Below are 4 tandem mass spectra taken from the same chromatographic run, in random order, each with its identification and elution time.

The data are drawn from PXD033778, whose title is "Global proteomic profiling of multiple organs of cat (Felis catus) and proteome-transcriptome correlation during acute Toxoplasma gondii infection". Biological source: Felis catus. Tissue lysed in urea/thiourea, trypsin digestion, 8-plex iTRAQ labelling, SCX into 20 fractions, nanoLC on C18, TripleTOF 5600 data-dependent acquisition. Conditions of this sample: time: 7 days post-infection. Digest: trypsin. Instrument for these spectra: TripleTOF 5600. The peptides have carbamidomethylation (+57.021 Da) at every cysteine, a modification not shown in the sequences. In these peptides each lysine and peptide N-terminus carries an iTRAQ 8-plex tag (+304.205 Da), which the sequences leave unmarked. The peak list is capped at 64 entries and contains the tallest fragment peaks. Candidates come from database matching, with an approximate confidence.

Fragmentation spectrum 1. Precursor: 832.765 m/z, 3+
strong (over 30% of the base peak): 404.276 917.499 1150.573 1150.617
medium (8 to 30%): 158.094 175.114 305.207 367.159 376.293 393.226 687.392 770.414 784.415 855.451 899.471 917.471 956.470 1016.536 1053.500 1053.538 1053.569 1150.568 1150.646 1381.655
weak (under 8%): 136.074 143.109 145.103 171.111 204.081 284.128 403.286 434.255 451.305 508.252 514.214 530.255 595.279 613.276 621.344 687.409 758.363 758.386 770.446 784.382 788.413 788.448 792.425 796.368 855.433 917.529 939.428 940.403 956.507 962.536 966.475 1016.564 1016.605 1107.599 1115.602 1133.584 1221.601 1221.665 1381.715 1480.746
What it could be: {"VPADTEVVCAPPTAYIDFAR": "almost certain, 99%"}
Peak annotations:
mz,ion
393.226,y3 +FAR
508.252,y4 +D
621.344,y5 +I
855.433,y7 +AY
956.470,y8 +T
1053.538,y9 +P
1150.573,y10 +P
1381.655,y12 +CA
1480.746,y13 +V
404.276,b1 +V
687.392,b4 +PAD
788.448,b5 +T
917.499,b6 +E
1016.564,b7 +V
158.094,y1-NH3
1133.584,y10-NH3
770.446,b5-H2O
899.471,b6-H2O
376.293,a1
514.214,internal PADTE
136.074,imm. Y
RT (min): 42.6

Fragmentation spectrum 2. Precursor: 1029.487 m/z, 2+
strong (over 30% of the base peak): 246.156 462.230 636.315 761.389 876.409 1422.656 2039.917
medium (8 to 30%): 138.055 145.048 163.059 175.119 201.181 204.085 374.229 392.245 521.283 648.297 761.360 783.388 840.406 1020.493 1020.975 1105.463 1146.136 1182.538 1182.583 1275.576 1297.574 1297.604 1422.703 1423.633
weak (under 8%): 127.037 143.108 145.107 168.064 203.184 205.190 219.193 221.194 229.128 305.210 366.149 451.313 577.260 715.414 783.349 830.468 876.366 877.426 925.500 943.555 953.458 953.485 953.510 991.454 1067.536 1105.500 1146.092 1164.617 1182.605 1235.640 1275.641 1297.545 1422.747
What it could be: {"SEDFGLNDDLADTDAR": "almost certain, 99%"}
Peak annotations:
mz,ion
175.119,y1 +R
246.156,y2 +A
462.230,y4 +TD
577.260,y5 +D
648.297,y6 +A
761.389,y7 +L
876.409,y8 +D
1105.463,y10 +ND
1275.576,y12 +GL
1422.656,y13 +F
392.245,b1 +S
521.283,b2 +E
636.315,b3 +D
783.388,b4 +F
840.406,b5 +G
953.485,b6 +L
1067.536,b7 +N
1182.538,b8 +D
1297.574,b9 +D
229.128,y2-NH3
1020.493,precursor-H2O 2+
1020.975,precursor-NH3 2+
RT (min): 33.6

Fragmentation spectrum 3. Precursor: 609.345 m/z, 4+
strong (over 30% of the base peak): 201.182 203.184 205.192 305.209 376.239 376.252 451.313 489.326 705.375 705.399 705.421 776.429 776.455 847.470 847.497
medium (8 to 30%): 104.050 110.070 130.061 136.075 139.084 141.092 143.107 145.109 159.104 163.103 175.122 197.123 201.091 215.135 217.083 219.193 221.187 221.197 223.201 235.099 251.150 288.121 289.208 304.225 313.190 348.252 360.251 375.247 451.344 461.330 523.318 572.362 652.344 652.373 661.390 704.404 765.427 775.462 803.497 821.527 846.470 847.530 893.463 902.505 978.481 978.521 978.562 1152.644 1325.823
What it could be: {"AITDAAMMAEELKK": "almost certain, 99%"}
Peak annotations:
mz,ion
451.313,y1 +K
1325.823,y6
376.252,b1 +A
489.326,b2 +I
705.399,b4 +TD
776.455,b5 +A
847.470,b6 +A
978.521,b7 +M
572.362,b3-H2O
348.252,a1
461.330,a2
104.050,imm. M
305.209,tag ion
RT (min): 41.8

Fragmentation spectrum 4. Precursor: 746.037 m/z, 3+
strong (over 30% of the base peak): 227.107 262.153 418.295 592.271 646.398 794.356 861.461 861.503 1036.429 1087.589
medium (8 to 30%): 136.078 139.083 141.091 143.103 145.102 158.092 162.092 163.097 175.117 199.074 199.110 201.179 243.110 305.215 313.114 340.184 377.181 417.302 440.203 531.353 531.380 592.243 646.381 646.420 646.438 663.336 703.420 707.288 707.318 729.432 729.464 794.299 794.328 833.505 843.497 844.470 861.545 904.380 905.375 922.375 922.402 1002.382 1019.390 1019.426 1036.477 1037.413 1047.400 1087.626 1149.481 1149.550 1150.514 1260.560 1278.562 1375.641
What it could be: {"LLDTNPEINQSDSQDSR": "almost certain, 99%"}
Peak annotations:
mz,ion
175.117,y1 +R
262.153,y2 +S
377.181,y3 +D
592.271,y5 +SQ
707.288,y6 +D
794.328,y7 +S
922.375,y8 +Q
1036.429,y9 +N
1278.562,y11 +EI
418.295,b1 +L
531.380,b2 +L
646.398,b3 +D
861.503,b5 +TN
1087.589,b7 +PE
158.092,y1-NH3
904.380,y8-H2O
905.375,y8-NH3
1019.390,y9-NH3
1260.560,y11-H2O
729.432,b4-H2O
843.497,b5-H2O
844.470,b5-NH3
833.505,a5
243.110,internal NQ
340.184,internal PEI
RT (min): 30.4